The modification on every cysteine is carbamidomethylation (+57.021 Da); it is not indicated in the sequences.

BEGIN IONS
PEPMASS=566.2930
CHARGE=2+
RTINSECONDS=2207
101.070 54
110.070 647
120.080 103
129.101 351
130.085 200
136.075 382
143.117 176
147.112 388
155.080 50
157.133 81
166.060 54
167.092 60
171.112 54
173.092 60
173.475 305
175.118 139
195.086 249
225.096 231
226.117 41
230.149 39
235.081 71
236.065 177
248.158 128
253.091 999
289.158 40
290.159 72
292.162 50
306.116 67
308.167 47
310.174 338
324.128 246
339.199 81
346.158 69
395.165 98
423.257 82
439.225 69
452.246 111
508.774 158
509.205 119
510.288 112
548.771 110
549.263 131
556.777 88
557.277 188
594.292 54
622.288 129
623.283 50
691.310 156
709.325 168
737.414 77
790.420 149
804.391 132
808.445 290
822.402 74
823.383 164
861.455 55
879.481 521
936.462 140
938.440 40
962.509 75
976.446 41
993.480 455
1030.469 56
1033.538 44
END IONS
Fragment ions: 110.070 (immonium H) | 129.101 (y1-18) | 130.085 (y1-17) | 136.075 (immonium Y) | 147.112 (y1) | 225.096 (a2) | 235.081 (b2-18) | 253.091 (b2) | 292.162 (y2-18) | 306.116 (b3-18) | 310.174 (y2) | 324.128 (b3) | 346.158 (b7-18^2+) | 395.165 (b4) | 423.257 (y3) | 508.774 (y9^2+) | 509.205 (b5) | 510.288 (y4) | 557.277 (p-18^2+) | 594.292 (a6) | 622.288 (b6) | 691.310 (b7-18) | 709.325 (b7) | 737.414 (y6) | 804.391 (b8-18) | 808.445 (y7) | 822.402 (b8) | 879.481 (y8)
Match: DHAANISLYK, 99%
Calculated monoisotopic mass: 1130.5720 Da
Backbone bonds with an ion: 9 of 9
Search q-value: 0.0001
Protein match: glutamine--fructose-6-phosphate transaminase (isomerizing) (ROHU_011980, A0A498LPI3)
Organism: Labeo rohita
Neutral mass: 1130.571 Da
Residues whose order the peaks leave open: none

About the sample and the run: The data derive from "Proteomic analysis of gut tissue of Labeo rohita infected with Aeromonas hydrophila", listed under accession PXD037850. Material from Labeo rohita was analysed. Recorded for this sample: material: intestine tissue; treatment: vehicle (PBS injection); time: 48 hours post infection. The enzyme used for digestion was trypsin. Run on Orbitrap Fusion, fragmented with HCD.